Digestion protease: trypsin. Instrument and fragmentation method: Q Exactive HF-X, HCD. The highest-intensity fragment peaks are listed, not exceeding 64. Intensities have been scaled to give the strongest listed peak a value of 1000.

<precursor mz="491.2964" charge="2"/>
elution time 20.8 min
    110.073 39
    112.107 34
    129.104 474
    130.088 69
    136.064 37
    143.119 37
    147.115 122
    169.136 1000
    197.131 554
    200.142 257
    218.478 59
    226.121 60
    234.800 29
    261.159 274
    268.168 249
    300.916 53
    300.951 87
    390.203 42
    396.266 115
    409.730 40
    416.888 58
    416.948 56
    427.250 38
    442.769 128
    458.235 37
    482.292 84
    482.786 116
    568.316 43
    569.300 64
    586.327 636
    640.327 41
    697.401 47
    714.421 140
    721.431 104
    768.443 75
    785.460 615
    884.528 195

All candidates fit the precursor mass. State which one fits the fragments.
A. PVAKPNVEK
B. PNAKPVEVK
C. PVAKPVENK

Answer: C

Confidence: 99%
Peak annotations: 147.115 is y1 | 261.159 is y2 | 390.203 is y3 | 586.327 is y5 | 714.421 is y6 | 785.460 is y7 | 884.528 is y8 | 442.769 is y8++ | 197.131 is b2 | 268.168 is b3 | 396.266 is b4 | 721.431 is b7 | 129.104 is y1-H2O | 130.088 is y1-NH3 | 568.316 is y5-H2O | 569.300 is y5-NH3 | 697.401 is y6-NH3 | 409.730 is b8-NH3++ | 169.136 is a2 | 482.292 is p-H2O++ | 482.786 is p-NH3++ | 200.142 is int AK